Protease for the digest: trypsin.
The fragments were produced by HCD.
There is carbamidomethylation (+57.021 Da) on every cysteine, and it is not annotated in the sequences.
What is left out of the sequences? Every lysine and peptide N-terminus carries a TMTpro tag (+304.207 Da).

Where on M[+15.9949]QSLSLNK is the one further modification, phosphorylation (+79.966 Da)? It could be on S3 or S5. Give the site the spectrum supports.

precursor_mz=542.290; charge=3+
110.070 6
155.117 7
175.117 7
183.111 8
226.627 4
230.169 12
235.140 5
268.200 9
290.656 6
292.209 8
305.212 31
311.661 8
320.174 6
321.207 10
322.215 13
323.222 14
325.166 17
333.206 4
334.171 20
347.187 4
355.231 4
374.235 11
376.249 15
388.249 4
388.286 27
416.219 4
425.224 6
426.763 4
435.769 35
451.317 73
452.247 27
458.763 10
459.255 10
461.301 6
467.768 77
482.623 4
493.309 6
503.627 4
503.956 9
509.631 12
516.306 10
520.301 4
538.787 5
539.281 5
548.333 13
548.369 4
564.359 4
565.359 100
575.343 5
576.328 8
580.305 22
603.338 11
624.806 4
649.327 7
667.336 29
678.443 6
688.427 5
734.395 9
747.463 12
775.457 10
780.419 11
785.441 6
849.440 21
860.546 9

The position is S5, as in M[+15.9949]QSLS[+79.9663]LNK. The evidence from b3 at 667.336 and b4 at 780.419 fits S5 and not S3.

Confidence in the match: 99%
Fragment ions: cleaved tag (305.212), y4-H3PO4++ (374.235), y1 (451.317), b1 (452.247), prec-H3PO4+++ (509.631), b2-CH4SO (516.306), y2-NH3 (548.333), y2 (565.359), b2 (580.305), b3-CH4SO (603.338), b3-H2O (649.327), b3 (667.336), y3 (678.443), y4-H3PO4 (747.463), b4 (780.419), b5-H3PO4 (849.440), y5-H3PO4 (860.546)